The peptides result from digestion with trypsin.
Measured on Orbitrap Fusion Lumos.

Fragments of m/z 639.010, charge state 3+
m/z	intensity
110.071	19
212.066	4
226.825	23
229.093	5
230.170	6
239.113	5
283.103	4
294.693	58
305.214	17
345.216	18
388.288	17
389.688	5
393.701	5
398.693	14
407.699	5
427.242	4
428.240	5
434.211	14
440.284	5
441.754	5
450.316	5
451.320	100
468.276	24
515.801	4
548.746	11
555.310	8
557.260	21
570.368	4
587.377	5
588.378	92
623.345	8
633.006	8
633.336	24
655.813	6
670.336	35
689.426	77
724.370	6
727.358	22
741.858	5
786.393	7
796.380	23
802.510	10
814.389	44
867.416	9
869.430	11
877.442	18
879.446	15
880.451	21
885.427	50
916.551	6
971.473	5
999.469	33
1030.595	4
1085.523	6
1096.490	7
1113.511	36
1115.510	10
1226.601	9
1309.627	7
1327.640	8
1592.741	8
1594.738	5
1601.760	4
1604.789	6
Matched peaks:
* 110.071 = imm(H)
* 229.093 = NN internal
* 239.113 = TH internal
* 294.693 = y2++
* 305.214 = tag ion
* 345.216 = y3++
* 440.284 = a1
* 451.320 = y1
* 468.276 = b1
* 515.801 = y6++
* 555.310 = b2
* 570.368 = y2-H2O
* 588.378 = y2
* 623.345 = y9++
* 633.006 = prec-H2O+++
* 633.336 = prec-NH3+++
* 670.336 = b3
* 689.426 = y3
* 724.370 = y11++
* 727.358 = b4
* 786.393 = a5
* 796.380 = b5-H2O
* 802.510 = y4
* 814.389 = b5
* 867.416 = b6-H2O
* 885.427 = b6
* 916.551 = y5
* 971.473 = a7
* 999.469 = b7
* 1030.595 = y6
* 1085.523 = a8
* 1096.490 = b8-NH3
* 1113.511 = b8
* 1226.601 = b9
* 1309.627 = b10-H2O
* 1327.640 = b10
Sequence: (+304.21)-YSDGSANNLTHK(+304.21), probability 99%
PTMs: a TMTpro tag on the N-terminus and a TMTpro tag on K12; Calculated monoisotopic mass: 1914.0092 Da; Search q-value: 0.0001